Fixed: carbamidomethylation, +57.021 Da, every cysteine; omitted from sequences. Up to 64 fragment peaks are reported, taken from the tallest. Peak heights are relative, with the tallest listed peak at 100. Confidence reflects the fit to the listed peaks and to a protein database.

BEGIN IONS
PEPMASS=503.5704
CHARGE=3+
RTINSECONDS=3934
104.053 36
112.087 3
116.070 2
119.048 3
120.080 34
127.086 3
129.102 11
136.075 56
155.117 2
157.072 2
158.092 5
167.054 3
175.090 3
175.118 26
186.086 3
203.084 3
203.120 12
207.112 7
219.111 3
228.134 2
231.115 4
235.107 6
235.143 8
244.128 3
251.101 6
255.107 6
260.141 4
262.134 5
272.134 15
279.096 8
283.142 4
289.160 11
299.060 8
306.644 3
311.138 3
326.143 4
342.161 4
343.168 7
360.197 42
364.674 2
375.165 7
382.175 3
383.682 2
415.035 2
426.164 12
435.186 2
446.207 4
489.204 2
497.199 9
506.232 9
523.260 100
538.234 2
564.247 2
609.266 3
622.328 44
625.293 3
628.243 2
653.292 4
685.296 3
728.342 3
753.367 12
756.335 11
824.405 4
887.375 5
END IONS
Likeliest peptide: MKDYFAMVYANR (99%)
PTMs: none | Chemical formula: C68H101N17O18S2 | Calculated mass: 1507.6952 Da | Precursor mass error: -3.9 ppm | Explained intensity: 86% | Bond coverage: 10 of 11 | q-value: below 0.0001 | Order not shown by the fragments: M1-K2
Peak annotations:
175.118: y1
289.160: y2
360.197: y3
523.260: y4
262.134: y4(2+)
622.328: y5
753.367: y6
824.405: y7
260.141: b2
375.165: b3
538.234: b4
685.296: b5
756.335: b6
887.375: b7
158.092: y1-17
272.134: y2-17
343.168: y3-17
506.232: y4-17
435.186: b7-18(2+)
728.342: a6
175.090: int. AM-28
186.086: int. AN
203.084: int. AM
203.120: int. MV-28
207.112: int. YA-28
219.111: int. FA
231.115: int. MV
235.107: int. YA
244.128: int. KD
251.101: int. DY-28
279.096: int. DY
283.142: int. YF-28
311.138: int. YF
382.175: int. YFA
426.164: int. DYF
497.199: int. DYFA
104.053: immonium M
112.087: immonium R-17
120.080: immonium F
136.075: immonium Y

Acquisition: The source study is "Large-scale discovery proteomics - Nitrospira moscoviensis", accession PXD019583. Material from Nitrospira moscoviensis was analysed. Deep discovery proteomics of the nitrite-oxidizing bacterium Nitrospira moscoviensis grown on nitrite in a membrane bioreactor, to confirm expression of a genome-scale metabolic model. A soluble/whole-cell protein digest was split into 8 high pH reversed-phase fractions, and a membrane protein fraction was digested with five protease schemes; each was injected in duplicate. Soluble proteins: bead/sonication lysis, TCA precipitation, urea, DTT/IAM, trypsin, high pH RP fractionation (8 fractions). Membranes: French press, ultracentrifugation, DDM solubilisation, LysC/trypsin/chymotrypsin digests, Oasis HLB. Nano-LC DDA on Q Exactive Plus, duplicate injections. The protease used was trypsin.